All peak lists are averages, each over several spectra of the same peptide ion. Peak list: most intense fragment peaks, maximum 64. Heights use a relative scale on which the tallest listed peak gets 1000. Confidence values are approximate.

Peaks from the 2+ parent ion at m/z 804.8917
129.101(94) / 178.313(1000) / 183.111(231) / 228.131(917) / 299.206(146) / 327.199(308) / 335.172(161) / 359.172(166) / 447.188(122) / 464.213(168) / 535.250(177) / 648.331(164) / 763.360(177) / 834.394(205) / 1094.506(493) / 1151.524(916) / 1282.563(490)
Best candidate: GAVVMGPYADLAEGMK (confidence 99%)
Modifications: none | Chemical formula: C70H113N17O22S2 | Theoretical neutral mass: 1607.7688 Da | Protein: ATP synthase subunit alpha (atpA, P0ABB0) | Position in protein: 72-87 | Taxon: Escherichia coli | Order not shown by the fragments: G1-V3, P7-Y8, G14-K16
Annotated peaks: 228.131 = b3+, 1151.524 = y11+, 1094.506 = y10+, 1282.563 = y12+, 327.199 = b4+, 834.394 = y8+, 763.360 = y7+, 535.250 = y5+, 464.213 = y4+, 648.331 = y6+, 335.172 = y3+, 299.206 = a4+, 447.188 = y4-NH3+, 129.101 = y1-H2O+

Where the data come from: Taxonomy: Escherichia coli. Which fragmentation method? HCD.